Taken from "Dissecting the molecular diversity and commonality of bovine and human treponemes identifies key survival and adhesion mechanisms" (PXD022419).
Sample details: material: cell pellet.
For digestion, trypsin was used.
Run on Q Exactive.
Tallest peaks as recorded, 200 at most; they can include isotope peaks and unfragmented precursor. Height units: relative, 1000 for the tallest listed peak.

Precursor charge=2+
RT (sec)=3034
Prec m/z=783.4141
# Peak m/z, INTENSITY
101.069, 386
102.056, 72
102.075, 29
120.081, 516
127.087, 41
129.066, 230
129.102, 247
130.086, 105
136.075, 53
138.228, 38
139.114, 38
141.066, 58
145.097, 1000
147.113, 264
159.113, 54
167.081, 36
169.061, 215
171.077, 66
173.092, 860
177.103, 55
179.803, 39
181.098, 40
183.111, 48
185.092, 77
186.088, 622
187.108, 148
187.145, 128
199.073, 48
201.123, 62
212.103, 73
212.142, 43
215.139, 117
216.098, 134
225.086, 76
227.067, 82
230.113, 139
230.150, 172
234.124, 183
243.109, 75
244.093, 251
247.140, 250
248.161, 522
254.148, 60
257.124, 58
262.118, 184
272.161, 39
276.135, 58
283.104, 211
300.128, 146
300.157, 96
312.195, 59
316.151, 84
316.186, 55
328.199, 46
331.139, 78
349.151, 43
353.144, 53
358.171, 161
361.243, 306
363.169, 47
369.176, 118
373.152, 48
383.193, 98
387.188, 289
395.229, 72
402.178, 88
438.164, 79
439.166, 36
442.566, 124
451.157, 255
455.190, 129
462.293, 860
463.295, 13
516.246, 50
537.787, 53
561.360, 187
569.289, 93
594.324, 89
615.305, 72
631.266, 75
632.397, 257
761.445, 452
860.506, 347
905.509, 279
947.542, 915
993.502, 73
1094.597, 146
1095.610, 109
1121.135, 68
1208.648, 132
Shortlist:
  TAGQNFSVEAVTLTK, 0.99
Calculated monoisotopic mass: 1564.8097 Da; Mass error: +2.5 ppm; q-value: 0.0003; Precursor neutral mass: 1564.814 Da; Residues the ladder does not order: T1-A2
Fragment annotation: 102.06 (imm E); 120.08 (imm F); 129.07 (int AG); 129.10 (y1-H2O); 130.09 (y1-NH3); 145.10 (a2); 147.11 (y1); 159.11 (int SV-CO); 173.09 (b2); 183.11 (int VT-H2O); 186.09 (int GQ); 187.11 (int SV); 187.15 (int TL-CO); 201.12 (int VT); 212.10 (b3-H2O); 215.14 (int TL); 230.11 (b3); 230.15 (y2-H2O); 234.12 (int NF-CO); 243.11 (int QN); 248.16 (y2); 254.15 (int AVT-H2O); 257.12 (int AGQ); 262.12 (int NF); 272.16 (int AVT); 300.13 (int GQN); 300.16 (int VEA); 316.15 (int SVE); 316.19 (int TLT); 331.14 (int NFS-H2O); 349.15 (int NFS); 358.17 (b4); 361.24 (y3); 387.19 (int SVEA); 455.19 (b5-NH3); 462.29 (y4); 463.30 (y4 M+1); 561.36 (y5); 632.40 (y6); 761.45 (y7); 860.51 (y8); 947.54 (y9); 1094.60 (y10); 1208.65 (y11)